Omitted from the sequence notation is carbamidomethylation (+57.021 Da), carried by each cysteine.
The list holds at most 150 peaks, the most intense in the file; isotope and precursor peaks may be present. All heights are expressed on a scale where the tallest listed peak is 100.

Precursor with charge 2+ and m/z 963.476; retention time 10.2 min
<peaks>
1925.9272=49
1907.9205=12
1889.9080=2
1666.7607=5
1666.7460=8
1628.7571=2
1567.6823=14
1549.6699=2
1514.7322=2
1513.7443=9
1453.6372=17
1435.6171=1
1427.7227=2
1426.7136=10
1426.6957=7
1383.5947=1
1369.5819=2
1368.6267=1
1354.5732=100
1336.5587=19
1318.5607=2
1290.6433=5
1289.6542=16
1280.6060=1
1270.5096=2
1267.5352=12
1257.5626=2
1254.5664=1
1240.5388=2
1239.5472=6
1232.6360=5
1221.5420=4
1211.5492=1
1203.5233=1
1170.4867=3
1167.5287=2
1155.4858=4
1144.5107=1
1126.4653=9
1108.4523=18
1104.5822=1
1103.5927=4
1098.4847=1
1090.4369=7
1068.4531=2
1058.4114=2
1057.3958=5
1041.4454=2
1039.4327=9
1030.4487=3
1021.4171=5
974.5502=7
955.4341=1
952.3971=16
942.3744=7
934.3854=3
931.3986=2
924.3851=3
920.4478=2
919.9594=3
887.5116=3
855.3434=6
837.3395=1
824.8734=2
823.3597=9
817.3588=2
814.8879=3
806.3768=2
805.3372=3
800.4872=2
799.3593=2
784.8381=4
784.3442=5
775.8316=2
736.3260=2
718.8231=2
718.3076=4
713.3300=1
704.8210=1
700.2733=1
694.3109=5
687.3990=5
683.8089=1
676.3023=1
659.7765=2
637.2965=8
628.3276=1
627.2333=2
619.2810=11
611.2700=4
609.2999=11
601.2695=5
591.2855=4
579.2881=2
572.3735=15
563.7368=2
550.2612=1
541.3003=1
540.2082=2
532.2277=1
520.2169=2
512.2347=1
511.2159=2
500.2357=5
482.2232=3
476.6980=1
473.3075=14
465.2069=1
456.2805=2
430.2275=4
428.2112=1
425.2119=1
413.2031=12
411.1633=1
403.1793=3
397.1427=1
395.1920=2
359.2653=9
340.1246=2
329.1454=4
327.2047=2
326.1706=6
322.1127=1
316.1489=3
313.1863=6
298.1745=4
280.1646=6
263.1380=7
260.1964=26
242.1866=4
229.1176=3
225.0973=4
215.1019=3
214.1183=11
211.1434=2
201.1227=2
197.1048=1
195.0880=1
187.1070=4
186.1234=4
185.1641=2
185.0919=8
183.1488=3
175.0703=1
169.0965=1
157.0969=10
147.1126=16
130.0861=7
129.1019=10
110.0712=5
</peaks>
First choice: SPLDSHGEESSLDVNVLK (99%)
Modifications: none
Formula: C81H132N22O32
Theoretical neutral mass: 1924.9378 Da
Intensity explained: 72%
Bonds covered: 17 of 17
Explained peaks: 110.0712: imm. H; 129.1019: y1-H2O; 130.0861: y1-NH3; 147.1126: y1; 157.0969: a2; 175.0703: internal-SS; 183.1488: internal-PL-CO; 185.0919: b2; 186.1234: internal-VN-CO; 187.1070: internal-DV-CO; 195.0880: internal-HG; 197.1048: internal-SH-CO; 201.1227: internal-SL; 211.1434: internal-PL; 214.1183: internal-VN; 215.1019: internal-DV; 225.0973: internal-SH; 229.1176: internal-LD; 242.1866: y2-H2O; 260.1964: y2; 280.1646: b3-H2O; 298.1745: b3; 313.1863: internal-VNV; 316.1489: internal-LDS; 322.1127: internal-DSH-H2O; 326.1706: internal-PLD; 327.2047: internal-NVL; 329.1454: internal-DVN; 340.1246: internal-DSH; 359.2653: y3; 395.1920: b4-H2O; 397.1427: internal-DSHG; 403.1793: internal-SSLD; 411.1633: internal-SHGE; 413.2031: b4; 428.2112: internal-DVNV; 456.2805: y4-NH3; 473.3075: y4; 476.6980: b9++; 482.2232: b5-H2O; 500.2357: b5; 511.2159: b10-H2O++; 520.2169: b10++; 550.2612: internal-PLDSH; 563.7368: b11++; 572.3735: y5; 609.2999: a6; 611.2700: b12-H2O++; 619.2810: b6-H2O; 637.2965: b6; 676.3023: b7-H2O; 687.3990: y6; 694.3109: b7; 775.8316: b15-NH3++; 784.3442: b15++; 800.4872: y7; 805.3372: b8-H2O; 806.3768: y15-NH3++; 814.8879: y15++; 823.3597: b8; 824.8734: b16-H2O++; 887.5116: y8; 919.9594: y17++; 934.3854: b9-H2O; 952.3971: b9; 974.5502: y9; 1021.4171: b10-H2O; 1039.4327: b10; 1103.5927: y10; 1108.4523: b11-H2O; 1126.4653: b11; 1211.5492: a12; 1221.5420: b12-H2O; 1232.6360: y11; 1239.5472: b12; 1289.6542: y12; 1336.5587: b13-H2O; 1354.5732: b13; 1426.7136: y13; 1427.7227: y13 13C; 1435.6171: b14-H2O; 1453.6372: b14; 1513.7443: y14; 1549.6699: b15-H2O; 1567.6823: b15; 1628.7571: y15; 1666.7607: b16

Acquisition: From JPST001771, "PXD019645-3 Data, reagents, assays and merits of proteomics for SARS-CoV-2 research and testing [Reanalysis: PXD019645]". Sample conditions: material: cells. Proteins were subjected to digestion with trypsin. Which instrument? Orbitrap Fusion Lumos.